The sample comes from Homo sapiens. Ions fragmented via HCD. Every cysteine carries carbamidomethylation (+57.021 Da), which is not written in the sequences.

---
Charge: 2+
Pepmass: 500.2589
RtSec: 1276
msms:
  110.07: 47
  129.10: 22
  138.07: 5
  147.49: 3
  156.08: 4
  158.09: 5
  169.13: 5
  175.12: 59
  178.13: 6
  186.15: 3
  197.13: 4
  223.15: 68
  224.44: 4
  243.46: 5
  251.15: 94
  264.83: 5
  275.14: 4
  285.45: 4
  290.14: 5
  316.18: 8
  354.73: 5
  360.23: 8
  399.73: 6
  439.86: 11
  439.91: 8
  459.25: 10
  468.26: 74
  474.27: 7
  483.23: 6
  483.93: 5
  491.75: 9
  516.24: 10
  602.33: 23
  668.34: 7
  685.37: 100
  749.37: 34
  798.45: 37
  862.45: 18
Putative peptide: HLM[+15.9949]QNGKR
Confidence: confident
Modified residues: oxidation on M3
Share of listed intensity explained: 79%
Cleavages seen: 6 of 7
Neutral mass: 998.503 Da
Peak labels:
m/z 110.07: imm(H)
m/z 158.09: y1-NH3
m/z 175.12: y1
m/z 223.15: a2
m/z 251.15: b2
m/z 360.23: y3
m/z 468.26: precursor-CH4SO++
m/z 474.27: y4
m/z 491.75: precursor-NH3++
m/z 602.33: y5
m/z 685.37: y6-CH4SO
m/z 749.37: y6
m/z 798.45: y7-CH4SO
m/z 862.45: y7